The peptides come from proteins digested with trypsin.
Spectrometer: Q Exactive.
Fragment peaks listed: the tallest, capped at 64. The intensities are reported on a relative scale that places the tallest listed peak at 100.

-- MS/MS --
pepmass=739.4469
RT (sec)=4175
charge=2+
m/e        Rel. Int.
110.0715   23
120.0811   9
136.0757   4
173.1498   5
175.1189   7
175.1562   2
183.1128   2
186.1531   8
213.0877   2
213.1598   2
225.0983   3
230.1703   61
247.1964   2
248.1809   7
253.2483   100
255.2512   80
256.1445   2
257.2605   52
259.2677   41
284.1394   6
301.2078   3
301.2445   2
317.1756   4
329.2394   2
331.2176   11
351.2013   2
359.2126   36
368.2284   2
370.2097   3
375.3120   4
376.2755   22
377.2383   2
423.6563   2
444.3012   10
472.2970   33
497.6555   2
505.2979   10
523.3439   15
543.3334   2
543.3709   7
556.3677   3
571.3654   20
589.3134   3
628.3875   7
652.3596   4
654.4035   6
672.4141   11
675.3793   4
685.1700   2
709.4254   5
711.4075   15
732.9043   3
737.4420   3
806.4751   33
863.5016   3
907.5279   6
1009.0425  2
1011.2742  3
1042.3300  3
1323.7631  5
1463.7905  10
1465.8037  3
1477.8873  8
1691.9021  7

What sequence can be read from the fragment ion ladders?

The 2+ precursor ion, m/z 739.4469, has neutral mass 1476.879 Da.

y ions in order from the C-terminus, measured from water plus a proton (19.018):
y1 376.2755: +357.2577 = K(+229.16)
y2 523.3439: +147.0684 = F
y3 709.4254: +186.0815 = W
y4 806.4751: +97.0497 = P
y5 907.5279: +101.0528 = T
Last y ion to MH+: 570.36 = a gap (residues unknown)

The b series goes from the N-terminus, and its starting value is a proton (1.007):
b1 359.2126: +358.2053 = E with the terminal +229.16
b2 472.2970: +113.0844 = L/I
b3 571.3654: +99.0684 = V
b4 672.4141: +101.0487 = T

This spectrum was matched to (+229.16)-ELVTPWFK(+229.16), which has a computed mass of 1476.875 Da. The ladders do not distinguish L from I.

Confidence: 0.99
Assignments:
- immonium F, 120.08
- intact tag, 230.17
- a1, 331.22
- b1, 359.21
- y1, 376.28
- a2, 444.30
- b2, 472.30
- y2, 523.34
- a3, 543.37
- b3, 571.37
- b4-H2O, 654.40
- b4, 672.41
- y3, 709.43
- y4, 806.48
- y5, 907.53
- precursor, 1477.89